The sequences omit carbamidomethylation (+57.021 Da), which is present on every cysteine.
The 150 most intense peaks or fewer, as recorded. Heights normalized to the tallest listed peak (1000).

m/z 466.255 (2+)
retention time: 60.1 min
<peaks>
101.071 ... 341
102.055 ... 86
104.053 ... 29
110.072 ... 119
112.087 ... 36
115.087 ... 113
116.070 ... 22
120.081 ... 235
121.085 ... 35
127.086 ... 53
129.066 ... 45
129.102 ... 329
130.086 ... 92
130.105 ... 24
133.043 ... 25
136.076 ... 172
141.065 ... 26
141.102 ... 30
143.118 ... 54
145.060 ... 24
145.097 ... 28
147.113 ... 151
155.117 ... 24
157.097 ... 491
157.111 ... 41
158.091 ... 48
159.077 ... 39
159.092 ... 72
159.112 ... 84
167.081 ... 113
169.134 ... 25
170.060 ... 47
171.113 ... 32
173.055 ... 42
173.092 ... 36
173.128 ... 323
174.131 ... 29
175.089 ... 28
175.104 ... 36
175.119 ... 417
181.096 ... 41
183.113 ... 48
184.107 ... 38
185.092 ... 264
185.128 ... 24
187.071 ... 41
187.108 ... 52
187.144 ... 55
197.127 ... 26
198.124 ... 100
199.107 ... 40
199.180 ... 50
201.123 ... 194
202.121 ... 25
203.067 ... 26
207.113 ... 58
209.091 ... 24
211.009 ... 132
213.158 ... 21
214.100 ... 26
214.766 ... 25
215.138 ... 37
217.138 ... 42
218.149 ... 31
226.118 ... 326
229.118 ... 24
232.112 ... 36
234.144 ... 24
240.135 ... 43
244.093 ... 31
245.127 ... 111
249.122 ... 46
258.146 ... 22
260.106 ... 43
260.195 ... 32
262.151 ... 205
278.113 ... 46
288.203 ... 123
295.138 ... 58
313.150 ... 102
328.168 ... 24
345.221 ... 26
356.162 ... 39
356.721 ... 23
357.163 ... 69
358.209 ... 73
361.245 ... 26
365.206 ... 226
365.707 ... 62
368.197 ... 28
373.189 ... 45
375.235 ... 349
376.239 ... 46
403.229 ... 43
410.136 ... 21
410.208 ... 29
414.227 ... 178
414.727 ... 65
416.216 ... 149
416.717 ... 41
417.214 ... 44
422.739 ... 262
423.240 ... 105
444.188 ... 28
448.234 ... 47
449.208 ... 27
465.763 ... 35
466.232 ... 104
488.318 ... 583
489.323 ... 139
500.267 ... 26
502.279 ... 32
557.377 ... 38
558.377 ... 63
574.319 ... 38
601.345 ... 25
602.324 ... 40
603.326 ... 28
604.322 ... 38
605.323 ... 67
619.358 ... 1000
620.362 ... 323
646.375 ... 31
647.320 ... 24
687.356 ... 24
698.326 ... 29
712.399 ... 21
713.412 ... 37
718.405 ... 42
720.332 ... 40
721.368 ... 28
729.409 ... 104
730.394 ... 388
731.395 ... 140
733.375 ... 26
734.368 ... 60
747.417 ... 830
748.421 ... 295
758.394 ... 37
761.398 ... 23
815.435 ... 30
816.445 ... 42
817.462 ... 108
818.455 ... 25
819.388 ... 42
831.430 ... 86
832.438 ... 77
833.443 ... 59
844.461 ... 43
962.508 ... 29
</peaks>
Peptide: SPQMILSR
ID confidence: moderate
Other possibilities: SPQMIISR (very low)
The I/L forms fit the peaks equally well.
Precursor neutral mass: 930.495 Da
Fragment assignments, assuming the first: 101.071 -> imm. Q, 104.053 -> imm. M, 112.087 -> imm. R-NH3, 157.097 -> a2, 158.091 -> y1-NH3, 167.081 -> b2-H2O, 173.128 -> internal LS-CO, 174.131 -> internal LS-CO isotope, 175.119 -> y1, 183.113 -> internal LS-H2O, 185.092 -> b2, 198.124 -> internal PQ-CO, 201.123 -> internal LS, 226.118 -> internal PQ, 232.112 -> internal QM-CO, 245.127 -> y2-NH3, 260.106 -> internal QM, 262.151 -> y2, 295.138 -> b3-H2O, 313.150 -> b3, 358.209 -> y3-NH3, 365.206 -> y6-H2O++, 365.707 -> y6-H2O++ isotope, 373.189 -> internal QMI, 375.235 -> y3, 376.239 -> y3 isotope, 414.227 -> y7-NH3++, 414.727 -> y7-NH3++ isotope, 422.739 -> y7++, 423.240 -> y7++ isotope, 444.188 -> b4, 488.318 -> y4, 489.323 -> y4 isotope, 601.345 -> y5-H2O, 619.358 -> y5, 620.362 -> y5 isotope, 729.409 -> y6-H2O, 730.394 -> y6-NH3, 731.395 -> y6-NH3 isotope, 747.417 -> y6, 748.421 -> y6 isotope, 844.461 -> y7

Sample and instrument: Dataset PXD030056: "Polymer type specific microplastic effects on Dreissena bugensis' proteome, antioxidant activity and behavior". The sample under study is from Dreissena rostriformis bugensis. Digestion was done with trypsin. Instrument = Q Exactive HF-X.